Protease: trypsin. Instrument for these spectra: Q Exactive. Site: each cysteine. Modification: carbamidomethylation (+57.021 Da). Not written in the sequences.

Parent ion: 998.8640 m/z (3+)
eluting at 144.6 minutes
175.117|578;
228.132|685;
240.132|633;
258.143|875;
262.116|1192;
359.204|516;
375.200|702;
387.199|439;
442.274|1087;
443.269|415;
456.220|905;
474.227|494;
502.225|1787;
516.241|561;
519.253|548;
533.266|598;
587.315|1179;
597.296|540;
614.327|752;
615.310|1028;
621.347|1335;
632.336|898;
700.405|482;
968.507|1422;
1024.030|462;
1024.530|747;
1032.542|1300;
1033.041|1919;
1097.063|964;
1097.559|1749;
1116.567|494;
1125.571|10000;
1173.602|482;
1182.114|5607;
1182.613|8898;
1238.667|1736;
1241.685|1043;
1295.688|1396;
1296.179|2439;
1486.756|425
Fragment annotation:
175.117: y1
442.274: y4
1241.685: y11
621.347: y11++
968.507: y17++
1032.542: y18++
1097.063: y19++
1125.571: y20++
1182.114: y21++
1238.667: y22++
1295.688: y23++
258.143: b3
519.253: b5
632.336: b6
1116.567: b11
1486.756: y13-NH3
1024.030: y18-NH3++
1173.602: y21-NH3++
240.132: b3-H2O
387.199: b4-H2O
502.225: b5-NH3
614.327: b6-H2O
615.310: b6-NH3
228.132: int(NL)
262.116: int(FN)
375.200: int(FNL)
1024.530: y18-NH3++ isotope
1033.041: y18++ isotope
1097.559: y19++ isotope
1182.613: y21++ isotope
1296.179: y23++ isotope
Call: VGTFNLIGEQGYLVFDEATQTIRPLGR
Assignment confidence: 0.90
Other contenders: none
Chemical formula: C135H212N36O41
Intensity explained: 90%
Stretches of unproven order: V1-T3, Y12-D16, E17-R23, P24-G26